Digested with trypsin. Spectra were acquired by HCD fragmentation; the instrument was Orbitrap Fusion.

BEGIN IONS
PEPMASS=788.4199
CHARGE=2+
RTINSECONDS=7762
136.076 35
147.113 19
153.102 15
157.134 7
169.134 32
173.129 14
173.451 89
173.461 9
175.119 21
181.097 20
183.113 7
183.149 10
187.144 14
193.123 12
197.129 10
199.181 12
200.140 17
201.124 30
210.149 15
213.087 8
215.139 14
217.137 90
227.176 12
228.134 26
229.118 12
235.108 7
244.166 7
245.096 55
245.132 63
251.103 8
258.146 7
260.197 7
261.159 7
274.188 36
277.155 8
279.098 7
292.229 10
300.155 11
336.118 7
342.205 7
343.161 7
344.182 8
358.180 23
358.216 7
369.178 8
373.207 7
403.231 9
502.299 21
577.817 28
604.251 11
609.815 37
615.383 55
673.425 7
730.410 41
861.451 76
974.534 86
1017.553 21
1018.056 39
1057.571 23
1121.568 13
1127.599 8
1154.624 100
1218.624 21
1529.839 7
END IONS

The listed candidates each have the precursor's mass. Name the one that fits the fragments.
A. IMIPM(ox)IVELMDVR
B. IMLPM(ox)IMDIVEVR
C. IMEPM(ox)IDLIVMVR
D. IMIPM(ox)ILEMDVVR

IMLPM(ox)IMDIVEVR (B). b and y ions matched in the spectrum: 9 for A, 13 for B, 3 for C and 9 for D.

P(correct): 0.99
Fragment annotation: y10-64 1154.62 | a2 217.14 | y8 974.53 | y7 861.45 | b2 245.13 | y5 615.38 | y6 730.41 | y10(2+) 609.82 | y2 274.19 | y10-64(2+) 577.82 | y9-64 1057.57 | int(LPM(ox)) 358.18 | y1 175.12 | y4 502.30 | y10 1218.62 | y9 1121.57 | int(PM(ox)IMD) 604.25 | y3 403.23 | int(IVE) 342.21 | b3 358.22